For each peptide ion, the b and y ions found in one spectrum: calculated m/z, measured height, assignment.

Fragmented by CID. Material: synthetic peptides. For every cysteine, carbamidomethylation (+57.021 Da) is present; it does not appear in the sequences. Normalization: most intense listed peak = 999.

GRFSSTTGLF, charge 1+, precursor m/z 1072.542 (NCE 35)
336.192	10	y3
361.198	40	b3
437.239	20	y4
448.230	60	b4
535.262	50	b5
538.287	50	y5
625.319	30	y6
636.310	80	b6
712.351	30	y7
737.358	80	b7
794.379	250	b8
859.420	40	y8
907.463	999	b9
1015.521	60	y9

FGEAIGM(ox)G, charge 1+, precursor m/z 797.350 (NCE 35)
280.096	80	y3
334.140	130	b3
393.180	390	y4
405.177	440	b4
464.217	200	y5
518.261	999	b5
575.282	400	b6
593.260	100	y6
650.281	90	y7
722.318	849	b7

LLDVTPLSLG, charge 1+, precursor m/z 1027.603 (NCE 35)
486.292	649	y5
542.318	60	b5
587.340	160	y6
639.371	70	b6
686.408	30	y7
752.455	240	b7
801.435	40	y8
839.487	360	b8
952.571	999	b9

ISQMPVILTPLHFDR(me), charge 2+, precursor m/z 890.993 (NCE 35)
329.182	120	b3
451.230	60	y3
460.222	130	b4
557.275	30	b5
563.324	40	y9²⁺
588.289	40	y4
612.859	30	y10²⁺
656.344	130	b6
661.385	619	y11²⁺
665.881	20	b12²⁺
701.373	30	y5
726.905	240	y12²⁺
769.428	150	b7
790.935	20	y13²⁺
798.426	729	y6
834.451	120	y14²⁺
882.512	629	b8
899.473	430	y7
983.559	70	b9
1012.557	639	y8
1125.641	300	y9
1193.696	20	b11
1224.710	100	y10
1321.763	999	y11
1330.755	60	b12
1452.803	20	y12
1477.824	30	b13
1592.850	80	b14

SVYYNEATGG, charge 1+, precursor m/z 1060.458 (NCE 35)
350.171	27	b3
434.188	27	y5
513.234	67	b4
548.231	135	y6
627.277	95	b5
711.294	310	y7
756.320	405	b6
827.357	364	b7
874.358	702	y8
928.405	999	b8
985.426	540	b9

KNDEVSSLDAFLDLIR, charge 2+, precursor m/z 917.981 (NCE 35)
358.172	60	b3
401.287	200	y3
487.215	30	b4
516.314	110	y4
586.283	130	b5
629.398	140	y5
673.315	50	b6
717.841	20	b13²⁺
760.347	50	b7
776.466	200	y6
847.504	649	y7
873.431	140	b8
962.531	460	y8
988.458	330	b9
1059.495	60	b10
1075.615	210	y9
1162.647	380	y10
1206.564	60	b11
1249.679	999	y11
1319.648	70	b12
1348.747	290	y12
1434.675	200	b13
1477.790	140	y13
1547.759	20	b14
1592.817	140	y14
1660.843	60	b15
1706.859	150	y15

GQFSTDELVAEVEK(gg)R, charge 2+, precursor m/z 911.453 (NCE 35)
333.156	30	b3
417.257	170	y2
420.188	10	b4
529.304	10	y8²⁺
546.299	310	y3
636.262	40	b6
645.368	320	y4
651.338	30	y10²⁺
701.862	30	y11²⁺
745.378	120	y12²⁺
765.305	40	b7
774.410	360	y5
818.912	220	y13²⁺
824.397	30	b14²⁺
845.448	999	y6
878.389	120	b8
882.942	90	y14²⁺
944.516	450	y7
977.457	160	b9
1048.495	90	b10
1057.600	220	y8
1177.537	100	b11
1186.643	180	y9
1276.606	90	b12
1301.670	130	y10
1402.717	80	y11
1405.648	30	b13
1489.749	80	y12
1636.818	30	y13
1647.786	60	b14

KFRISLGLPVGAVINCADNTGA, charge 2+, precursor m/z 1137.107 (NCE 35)
432.272	40	b3
477.194	10	y5
545.356	50	b4
548.231	20	y6
584.864	20	b11²⁺
620.382	20	b12²⁺
632.388	30	b5
669.916	20	b13²⁺
708.262	50	y7
726.458	20	b14²⁺
745.472	110	b6
783.480	10	b15²⁺
802.493	100	b7
822.305	120	y8
863.495	80	b16²⁺
899.014	170	b17²⁺
915.577	999	b8
935.389	120	y9
956.527	889	b18²⁺
999.525	70	y20²⁺
1012.630	50	b9
1013.549	210	b19²⁺
1034.457	60	y10
1064.073	240	b20²⁺
1073.060	80	y21²⁺
1092.583	220	b21²⁺
1105.494	80	y11
1111.699	430	b10
1162.516	70	y12
1168.720	80	b11
1239.757	250	b12
1261.584	20	y13
1338.826	350	b13
1358.637	599	y14
1451.910	380	b14
1471.721	60	y15
1528.742	50	y16
1565.953	130	b15
1641.827	30	y17
1725.983	10	b16
1728.859	30	y18
1797.020	20	b17
1841.943	10	y19
1912.047	30	b18
1998.044	10	y20

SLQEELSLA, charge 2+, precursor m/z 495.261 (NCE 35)
201.123	420	b2
203.139	158	y2
290.171	526	y3
403.255	788	y4
458.225	316	b4
532.298	158	y5
587.267	578	b5
661.340	105	y6
700.351	999	b6
787.383	420	b7
789.399	53	y7
900.467	316	b8

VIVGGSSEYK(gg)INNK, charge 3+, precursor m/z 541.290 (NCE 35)
213.160	70	b2
312.228	10	b3
488.283	10	y4
627.310	20	y10²⁺
655.820	90	y11²⁺
705.355	999	y12²⁺
761.897	30	y13²⁺

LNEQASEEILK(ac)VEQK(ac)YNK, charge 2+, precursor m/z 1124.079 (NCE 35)
357.177	10	b3
424.219	100	y3
485.235	20	b4
556.273	50	b5
594.325	190	y4
643.305	30	b6
722.383	300	y5
738.409	20	y11²⁺
772.347	40	b7
851.426	999	y6
881.965	30	y14²⁺
901.390	90	b8
912.473	30	b15²⁺
945.994	30	y15²⁺
950.494	919	y7
1010.515	40	y16²⁺
1014.474	200	b9
1051.026	20	b17²⁺
1067.537	10	y17²⁺
1127.558	30	b10
1233.684	619	y9
1297.663	320	b11
1346.768	220	y10
1396.732	350	b12
1475.810	210	y11
1525.774	110	b13
1604.853	70	y12
1653.833	50	b14
1691.885	180	y13
1762.922	80	y14
1823.938	80	b15
1987.002	30	b16

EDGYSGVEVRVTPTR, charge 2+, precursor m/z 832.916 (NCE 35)
373.219	10	y3
414.756	50	y7²⁺
474.267	20	y4
557.322	10	y10²⁺
573.336	30	y5
600.838	10	y11²⁺
710.881	999	y13²⁺
768.394	110	y14²⁺
1292.612	10	b12
1490.712	20	b14